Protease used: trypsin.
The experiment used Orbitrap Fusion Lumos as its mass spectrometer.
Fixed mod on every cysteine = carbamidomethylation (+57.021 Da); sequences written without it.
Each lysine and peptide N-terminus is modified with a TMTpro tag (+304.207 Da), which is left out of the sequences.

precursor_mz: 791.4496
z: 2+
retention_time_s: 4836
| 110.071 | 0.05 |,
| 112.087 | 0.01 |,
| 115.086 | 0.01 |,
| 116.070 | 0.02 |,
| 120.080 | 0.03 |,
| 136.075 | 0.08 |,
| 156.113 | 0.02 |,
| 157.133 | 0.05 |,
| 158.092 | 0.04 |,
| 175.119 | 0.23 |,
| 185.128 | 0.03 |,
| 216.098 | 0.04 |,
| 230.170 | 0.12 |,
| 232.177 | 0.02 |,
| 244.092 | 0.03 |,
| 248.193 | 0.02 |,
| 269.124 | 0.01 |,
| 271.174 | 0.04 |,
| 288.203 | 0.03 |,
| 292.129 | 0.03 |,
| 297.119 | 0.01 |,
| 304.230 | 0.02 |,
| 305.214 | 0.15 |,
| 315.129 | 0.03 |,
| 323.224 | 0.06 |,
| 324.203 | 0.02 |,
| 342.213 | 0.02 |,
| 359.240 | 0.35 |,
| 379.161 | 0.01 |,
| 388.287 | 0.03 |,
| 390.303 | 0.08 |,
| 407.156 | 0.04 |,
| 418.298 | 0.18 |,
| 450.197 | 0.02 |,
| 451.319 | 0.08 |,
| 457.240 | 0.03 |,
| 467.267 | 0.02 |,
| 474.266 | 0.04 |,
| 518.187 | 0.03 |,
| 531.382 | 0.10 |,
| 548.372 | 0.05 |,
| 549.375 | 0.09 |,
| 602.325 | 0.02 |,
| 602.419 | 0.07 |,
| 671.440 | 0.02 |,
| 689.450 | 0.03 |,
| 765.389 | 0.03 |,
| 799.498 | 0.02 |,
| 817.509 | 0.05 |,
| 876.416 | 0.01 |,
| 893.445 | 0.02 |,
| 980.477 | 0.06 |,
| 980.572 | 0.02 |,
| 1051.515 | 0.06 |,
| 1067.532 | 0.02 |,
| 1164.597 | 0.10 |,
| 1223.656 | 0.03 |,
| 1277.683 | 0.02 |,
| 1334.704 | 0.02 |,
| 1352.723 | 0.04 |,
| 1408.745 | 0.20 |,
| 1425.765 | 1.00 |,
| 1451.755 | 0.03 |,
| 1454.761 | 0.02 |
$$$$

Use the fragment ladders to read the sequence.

The precursor at m/z 791.4496, charge 2+, has a neutral mass of 1580.885 Da.

y ladder as read from the C-terminus, with water plus a proton (19.018) as the base:
y1 175.119: +156.101 = R
y2 288.203: +113.084 = L/I
y3 359.240: +71.037 = A
y4 474.266: +115.026 = D
y5 602.325: +128.059 = Q
y6 765.389: +163.064 = Y
y7 893.445: +128.056 = Q
y8 980.477: +87.032 = S
y9 1051.515: +71.038 = A
y10 1164.597: +113.082 = L/I
Beyond the last y ion, up to the whole peptide (MH+): 417.29 = L/I with the terminal +304.21

b ions: N-terminus first, starting mass one proton (1.007):
b1 418.298: +417.291 = L/I with the terminal +304.21
b2 531.382: +113.084 = L/I
b3 602.419: +71.037 = A
b4 689.450: +87.031 = S
b5 817.509: +128.059 = Q
b6 980.572: +163.063 = Y
b8 1223.656: +243.084 = a gap, perhaps D + Q, or E + N, or G + W
Gap from the last b ion to MH+ - H2O: 340.23 = an unresolved gap

For the matched peptide, LLASQYQDAIR, the calculated mass is 1580.885 Da. The steps do not tell L from I, so the letters chosen there are not shown by the ladders.

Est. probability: 99%
Assignments: y3 = 359.240, y1 = 175.119, b1 = 418.298, cleaved tag = 305.214, b2 = 531.382, y10 = 1164.597, a1 = 390.303, imm. Y = 136.075, b3 = 602.419, y9 = 1051.515, y8 = 980.477, b5 = 817.509, int(LA-28) = 157.133, y2-17 = 271.174, y1-17 = 158.092, int(YQD) = 407.156, int(SQ) = 216.098, y4 = 474.266, int(LA) = 185.128, y6 = 765.389, int(QY) = 292.129, y2 = 288.203, b4 = 689.450, int(QDA) = 315.129, b8 = 1223.656, int(QD) = 244.092, y4-17 = 457.240, b4-18 = 671.440, b5-18 = 799.498, y3-17 = 342.213, y7 = 893.445, b6 = 980.572, int(ASQY) = 450.197, y5 = 602.325, int(SQY) = 379.161, imm. R-17 = 112.087, y7-17 = 876.416